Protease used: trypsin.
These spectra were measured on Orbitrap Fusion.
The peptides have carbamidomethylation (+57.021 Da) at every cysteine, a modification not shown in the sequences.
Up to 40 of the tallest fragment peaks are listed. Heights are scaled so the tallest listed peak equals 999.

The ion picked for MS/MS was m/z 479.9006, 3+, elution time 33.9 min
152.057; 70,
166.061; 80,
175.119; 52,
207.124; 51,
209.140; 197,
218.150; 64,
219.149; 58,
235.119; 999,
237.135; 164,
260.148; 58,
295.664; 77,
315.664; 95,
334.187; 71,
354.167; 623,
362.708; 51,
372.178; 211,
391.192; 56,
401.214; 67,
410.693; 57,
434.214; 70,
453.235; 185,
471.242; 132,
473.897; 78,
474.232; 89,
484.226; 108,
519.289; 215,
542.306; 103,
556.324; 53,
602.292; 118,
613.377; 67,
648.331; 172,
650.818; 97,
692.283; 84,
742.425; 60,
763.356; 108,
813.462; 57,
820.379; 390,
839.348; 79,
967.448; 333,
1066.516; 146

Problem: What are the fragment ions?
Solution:
519.289 → y4
260.148 → y4(2+)
648.331 → y5
763.356 → y6
820.379 → y7
410.693 → y7(2+)
967.448 → y8
484.226 → y8(2+)
1066.516 → y9
602.292 → y10(2+)
650.818 → y11(2+)
434.214 → y11(3+)
235.119 → b2
372.178 → b3
471.242 → b4
401.214 → y3-NH3
315.664 → y5-H2O(2+)
354.167 → b3-H2O
453.235 → b4-H2O
207.124 → a2
473.897 → prec-H2O(3+)
209.140 → internal-HV-CO
237.135 → internal-HV
334.187 → internal-PHV
474.232 → prec-H2O(3+) isotope

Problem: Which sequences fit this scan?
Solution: HPHVFGDETRDK [99%]